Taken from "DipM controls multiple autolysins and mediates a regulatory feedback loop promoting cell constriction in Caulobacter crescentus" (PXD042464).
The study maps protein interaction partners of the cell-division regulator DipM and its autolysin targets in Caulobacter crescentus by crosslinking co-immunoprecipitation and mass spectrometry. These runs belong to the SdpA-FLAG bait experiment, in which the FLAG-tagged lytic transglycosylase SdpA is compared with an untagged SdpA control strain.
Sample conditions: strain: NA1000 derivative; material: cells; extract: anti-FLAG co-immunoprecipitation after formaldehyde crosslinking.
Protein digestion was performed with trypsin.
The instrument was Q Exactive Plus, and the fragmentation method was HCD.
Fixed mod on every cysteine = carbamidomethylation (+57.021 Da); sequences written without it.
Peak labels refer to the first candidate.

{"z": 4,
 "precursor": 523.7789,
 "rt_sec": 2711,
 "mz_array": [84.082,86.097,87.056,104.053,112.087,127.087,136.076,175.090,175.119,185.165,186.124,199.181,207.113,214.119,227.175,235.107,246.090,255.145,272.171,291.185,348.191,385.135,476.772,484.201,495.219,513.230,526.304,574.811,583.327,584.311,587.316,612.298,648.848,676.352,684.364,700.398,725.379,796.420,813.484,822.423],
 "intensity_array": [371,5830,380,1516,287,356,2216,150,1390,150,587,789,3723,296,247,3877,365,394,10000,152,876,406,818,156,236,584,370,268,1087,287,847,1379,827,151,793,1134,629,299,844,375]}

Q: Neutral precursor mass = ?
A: 2091.086 Da [(m/z − 1.00728) × 4].

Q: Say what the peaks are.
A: {"84.082": "immonium K-NH3", "86.097": "immonium L/I", "87.056": "immonium N", "104.053": "immonium M", "112.087": "immonium R-NH3", "175.119": "y1", "291.185": "y4^2", "385.135": "int. PDGD", "476.772": "y7^2", "484.201": "int. PDGDV", "495.219": "b5-H2O", "513.230": "b5", "526.304": "y8^2", "574.811": "y9-NH3^2", "583.327": "y9^2", "612.298": "b6", "648.848": "y10^2", "684.364": "y11^2", "725.379": "b7", "796.420": "b8", "822.423": "y6-NH3"}

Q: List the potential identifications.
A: KPDGDVLAMNVIEEIHRR
Match probability: 0.99

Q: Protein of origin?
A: Fructose-1,6-bisphosphate aldolase (CCNA_03360, A0A0H3CBD8), residues 206 to 223.

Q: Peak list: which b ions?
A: b5, b6, b7 and b8.

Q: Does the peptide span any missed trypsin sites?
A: 1; cleavage was missed after R17.

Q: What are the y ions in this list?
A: y1, y4, y7, y8, y9, y10 and y11.